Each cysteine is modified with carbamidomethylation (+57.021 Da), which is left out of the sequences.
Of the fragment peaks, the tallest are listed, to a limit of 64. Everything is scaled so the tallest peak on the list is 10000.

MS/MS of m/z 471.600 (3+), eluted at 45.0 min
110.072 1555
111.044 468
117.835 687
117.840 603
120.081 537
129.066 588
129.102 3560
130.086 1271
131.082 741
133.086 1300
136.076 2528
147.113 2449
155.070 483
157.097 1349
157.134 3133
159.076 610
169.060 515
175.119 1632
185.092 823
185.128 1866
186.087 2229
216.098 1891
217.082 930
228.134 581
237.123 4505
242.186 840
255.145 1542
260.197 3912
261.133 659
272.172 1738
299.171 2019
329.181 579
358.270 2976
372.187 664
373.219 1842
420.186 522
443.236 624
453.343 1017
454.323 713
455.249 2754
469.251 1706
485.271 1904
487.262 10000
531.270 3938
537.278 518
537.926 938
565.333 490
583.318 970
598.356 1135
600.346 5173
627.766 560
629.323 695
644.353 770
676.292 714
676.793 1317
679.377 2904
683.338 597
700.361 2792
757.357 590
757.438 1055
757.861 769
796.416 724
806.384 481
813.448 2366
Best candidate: TNLKGDALLNTPR, probability 99%
Theoretical neutral mass: 1411.7783 Da | Explained intensity: 34% | Cleavages seen: 9 of 12 | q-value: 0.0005 | From protein: Malic enzyme (A0A0F7SWB5) | Location: 45-57 | Observed mass: 1411.778 Da | Order not shown by the fragments: T1-N2, K4-D6
Peak annotations:
110.072 1555 = ?
111.044 468 = ?
117.835 687 = ?
117.840 603 = ?
120.081 537 = ?
129.066 588 = ?
129.102 3560 = ?
130.086 1271 = ?
131.082 741 = ?
133.086 1300 = ?
136.076 2528 = ?
147.113 2449 = ?
155.070 483 = ?
157.097 1349 = ?
157.134 3133 = ?
159.076 610 = ?
169.060 515 = ?
175.119 1632 = y(1)
185.092 823 = ?
185.128 1866 = ?
186.087 2229 = ?
216.098 1891 = b(2)
217.082 930 = ?
228.134 581 = ?
237.123 4505 = ?
242.186 840 = ?
255.145 1542 = y(2)-NH3
260.197 3912 = ?
261.133 659 = ?
272.172 1738 = y(2)
299.171 2019 = ?
329.181 579 = b(3)
358.270 2976 = ?
372.187 664 = KGDA internal
373.219 1842 = y(3)
420.186 522 = ?
443.236 624 = ?
453.343 1017 = ?
454.323 713 = ?
455.249 2754 = ?
469.251 1706 = y(4)-H2O
485.271 1904 = ?
487.262 10000 = y(4)
531.270 3938 = ?
537.278 518 = ?
537.926 938 = ?
565.333 490 = ?
583.318 970 = y(5)-NH3
598.356 1135 = ?
600.346 5173 = y(5)
627.766 560 = ?
629.323 695 = b(6)
644.353 770 = ?
676.292 714 = ?
676.793 1317 = ?
679.377 2904 = ?
683.338 597 = b(7)-NH3
700.361 2792 = b(7)
757.357 590 = ?
757.438 1055 = ?
757.861 769 = ?
796.416 724 = b(8)-NH3
806.384 481 = ?
813.448 2366 = b(8)

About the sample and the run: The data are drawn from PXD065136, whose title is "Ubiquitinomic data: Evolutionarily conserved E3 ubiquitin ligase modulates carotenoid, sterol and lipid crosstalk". Source species: Phaffia rhodozyma. The enzyme used for digestion was trypsin. Instrument: Q Exactive HF-X (fragmentation by HCD).